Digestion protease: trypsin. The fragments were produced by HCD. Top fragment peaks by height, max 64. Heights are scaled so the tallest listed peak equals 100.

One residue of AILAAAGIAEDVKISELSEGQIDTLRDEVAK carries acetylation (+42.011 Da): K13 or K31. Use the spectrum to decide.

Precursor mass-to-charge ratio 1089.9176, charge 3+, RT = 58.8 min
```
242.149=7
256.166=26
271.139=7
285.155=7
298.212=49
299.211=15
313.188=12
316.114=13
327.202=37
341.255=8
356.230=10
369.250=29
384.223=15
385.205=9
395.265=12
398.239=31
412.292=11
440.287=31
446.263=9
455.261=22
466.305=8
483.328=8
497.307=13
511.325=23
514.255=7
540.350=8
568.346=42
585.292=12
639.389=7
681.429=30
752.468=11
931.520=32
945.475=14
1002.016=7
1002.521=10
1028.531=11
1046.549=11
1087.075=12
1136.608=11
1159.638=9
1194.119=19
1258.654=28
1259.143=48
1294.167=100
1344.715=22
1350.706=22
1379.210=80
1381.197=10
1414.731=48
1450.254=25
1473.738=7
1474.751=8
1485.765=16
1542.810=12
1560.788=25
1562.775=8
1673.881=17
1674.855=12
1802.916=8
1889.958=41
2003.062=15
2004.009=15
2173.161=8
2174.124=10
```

AILAAAGIAEDVK[Acetyl]ISELSEGQIDTLRDEVAK, modified at K13. K13 accounts for y8 at 931.520, y14 at 1560.788 and y17 at 1889.958, which K31 cannot do.

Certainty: very likely
Fragment ions:
ion	m/z
internal-QI	242.149
internal-LAA	256.166
internal-AAAG	271.139
b3	298.212
y3-H2O	299.211
internal-AAGI	313.188
internal-AED	316.114
internal-LAAA	327.202
a4	341.255
b4	369.250
a5	412.292
b5	440.287
y4	446.263
a6	483.328
b6	511.325
internal-EDVK[Acetyl]	514.255
a7	540.350
b7	568.346
b8	681.429
b9	752.468
y8	931.520
y17++	945.475
y18++	1002.016
y18++ isotope	1002.521
y9-H2O	1028.531
y9	1046.549
y19++	1087.075
y20++	1136.608
y10	1159.638
y21++	1194.119
y22++	1258.654
y23++	1294.167
y12	1344.715
y24++	1350.706
y25++	1379.210
y26++	1414.731
y27++	1450.254
y13	1473.738
y13 isotope	1474.751
y28++	1485.765
y14	1560.788
y15	1673.881
y16	1802.916
y17	1889.958
y19	2173.161